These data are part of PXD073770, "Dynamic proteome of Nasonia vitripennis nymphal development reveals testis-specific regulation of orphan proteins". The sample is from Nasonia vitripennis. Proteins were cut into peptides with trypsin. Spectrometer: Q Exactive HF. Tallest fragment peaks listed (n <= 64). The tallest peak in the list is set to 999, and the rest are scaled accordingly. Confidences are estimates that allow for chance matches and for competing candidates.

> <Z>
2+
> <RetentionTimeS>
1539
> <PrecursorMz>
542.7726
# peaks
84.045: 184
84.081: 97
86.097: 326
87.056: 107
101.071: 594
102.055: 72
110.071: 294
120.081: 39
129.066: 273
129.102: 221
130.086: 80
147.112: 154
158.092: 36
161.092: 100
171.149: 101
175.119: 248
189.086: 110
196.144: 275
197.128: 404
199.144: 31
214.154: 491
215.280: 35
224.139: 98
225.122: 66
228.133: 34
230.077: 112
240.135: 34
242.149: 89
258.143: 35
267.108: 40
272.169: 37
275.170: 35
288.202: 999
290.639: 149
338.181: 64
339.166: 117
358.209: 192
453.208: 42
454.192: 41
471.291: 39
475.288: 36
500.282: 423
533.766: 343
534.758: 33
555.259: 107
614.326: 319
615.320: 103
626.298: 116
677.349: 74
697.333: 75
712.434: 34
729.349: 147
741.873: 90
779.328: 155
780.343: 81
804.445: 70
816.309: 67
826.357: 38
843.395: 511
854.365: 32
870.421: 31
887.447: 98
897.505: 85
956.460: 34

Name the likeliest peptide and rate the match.
QINDNPDLR
Confidence: 0.99

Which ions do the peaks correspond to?
175.12: y1 | 288.20: y2 | 500.28: y4 | 614.33: y5 | 729.35: y6 | 843.40: y7 | 242.15: b2 | 158.09: y1-NH3 | 224.14: b2-H2O | 225.12: b2-NH3 | 338.18: b3-H2O | 339.17: b3-NH3 | 453.21: b4-H2O | 454.19: b4-NH3 | 779.33: b7-H2O | 101.07: a1 | 214.15: a2 | 533.77: parent-H2O++ | 228.13: IN internal | 230.08: ND internal | 84.05: Q-NH3 immonium | 86.10: L/I immonium | 87.06: N immonium